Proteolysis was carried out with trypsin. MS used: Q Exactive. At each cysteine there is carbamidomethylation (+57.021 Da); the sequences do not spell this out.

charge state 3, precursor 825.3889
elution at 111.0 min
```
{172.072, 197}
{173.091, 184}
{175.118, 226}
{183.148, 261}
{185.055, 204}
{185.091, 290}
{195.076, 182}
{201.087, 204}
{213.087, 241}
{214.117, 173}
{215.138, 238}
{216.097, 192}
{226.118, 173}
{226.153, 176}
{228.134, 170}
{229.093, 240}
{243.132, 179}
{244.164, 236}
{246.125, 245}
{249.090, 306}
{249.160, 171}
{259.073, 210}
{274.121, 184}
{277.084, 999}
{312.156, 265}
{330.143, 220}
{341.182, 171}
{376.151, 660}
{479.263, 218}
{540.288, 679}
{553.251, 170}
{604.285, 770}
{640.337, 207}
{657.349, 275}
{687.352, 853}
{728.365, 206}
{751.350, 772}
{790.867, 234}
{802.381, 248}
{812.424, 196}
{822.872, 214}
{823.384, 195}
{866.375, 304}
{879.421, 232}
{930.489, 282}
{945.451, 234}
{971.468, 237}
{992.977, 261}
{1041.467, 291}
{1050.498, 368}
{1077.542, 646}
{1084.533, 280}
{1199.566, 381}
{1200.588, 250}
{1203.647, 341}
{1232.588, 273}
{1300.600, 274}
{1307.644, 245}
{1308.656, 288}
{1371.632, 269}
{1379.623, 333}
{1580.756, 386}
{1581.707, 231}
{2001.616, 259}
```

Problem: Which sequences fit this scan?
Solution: {"M(ox)EVNGGLICLETFKDFPQM(ox)GR": "confident, 99%"}

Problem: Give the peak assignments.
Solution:
m/z 175.118: y1
m/z 604.285: y5
m/z 751.350: y6
m/z 866.375: y7
m/z 1371.632: y11
m/z 822.872: y13²⁺
m/z 879.421: y14²⁺
m/z 992.977: y17²⁺
m/z 277.084: b2
m/z 376.151: b3
m/z 540.288: y5-CH4SO
m/z 687.352: y6-CH4SO
m/z 802.381: y7-CH4SO
m/z 1077.542: y9-CH4SO
m/z 213.087: b2-CH4SO
m/z 259.073: b2-H2O
m/z 312.156: b3-CH4SO
m/z 249.090: a2
m/z 228.134: int. GGL
m/z 229.093: int. NGG

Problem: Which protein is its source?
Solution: ERF3 (MEDL_60514, A0A8S3URJ0), residues 546 to 566.

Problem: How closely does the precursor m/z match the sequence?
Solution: Since the calculated m/z is 825.3886, the error works out to +0.4 ppm.

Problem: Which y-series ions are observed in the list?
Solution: y1, y5, y6, y7, y11, y13, y14 and y17.

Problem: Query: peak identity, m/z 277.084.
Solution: You are looking at b2 at m/z 277.084, which corresponds to the first 2 residues (ME), charge 1+.